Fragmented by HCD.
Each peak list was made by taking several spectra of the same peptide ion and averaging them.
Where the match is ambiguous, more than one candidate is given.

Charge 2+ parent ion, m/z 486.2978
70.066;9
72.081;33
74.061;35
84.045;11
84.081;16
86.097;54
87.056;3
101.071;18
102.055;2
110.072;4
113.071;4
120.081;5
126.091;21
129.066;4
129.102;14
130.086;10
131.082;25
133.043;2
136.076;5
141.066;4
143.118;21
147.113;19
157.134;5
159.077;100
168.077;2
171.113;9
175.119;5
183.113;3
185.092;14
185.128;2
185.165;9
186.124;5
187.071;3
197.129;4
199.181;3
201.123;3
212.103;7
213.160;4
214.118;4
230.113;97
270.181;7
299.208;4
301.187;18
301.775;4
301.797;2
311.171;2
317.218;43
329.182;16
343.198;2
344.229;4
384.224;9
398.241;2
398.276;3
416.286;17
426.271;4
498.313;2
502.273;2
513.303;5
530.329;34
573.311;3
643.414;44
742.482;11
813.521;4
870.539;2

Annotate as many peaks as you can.
147.113: y(1)+ +K | 317.218: y(2)+ +K[Acetyl] | 416.286: y(3)+ +V | 530.329: y(4)+ +N | 643.414: y(5)+ +I | 742.482: y(6)+ +V | 813.521: y(7)+ +A | 870.539: y(8)+ +G | 159.077: b(2)+ +TG | 230.113: b(3)+ +A | 329.182: b(4)+ +V | 129.102: y(1)-H2O+ | 130.086: y(1)-NH3+ | 299.208: y(2)-H2O+ | 398.276: y(3)-H2O+ | 513.303: y(4)-NH3+ | 141.066: b(2)-H2O+ | 212.103: b(3)-H2O+ | 311.171: b(4)-H2O+ | 74.061: a(1)+ | 131.082: a(2)+ | 301.187: a(4)+ | 101.071: GA-CO internal | 129.066: GA internal | 171.113: AV internal | 185.165: VI-CO internal | 186.124: NV-CO internal | 213.160: VI internal | 214.118: NV internal | 270.181: VK[Acetyl] internal | 384.224: NVK[Acetyl] internal | 398.241: AVIN internal | 426.271: VINV internal | 72.081: imm V | 84.081: imm K-NH3 | 86.097: imm L/I | 87.056: imm N | 126.091: imm K(ac)-NH3 | 143.118: imm K(ac)

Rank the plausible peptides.
TGAVINVK[Acetyl]K - very high, 99%

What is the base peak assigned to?
Ion b(2)+ is the peak at m/z 159.077: the first 2 residues (TG), charge 1+.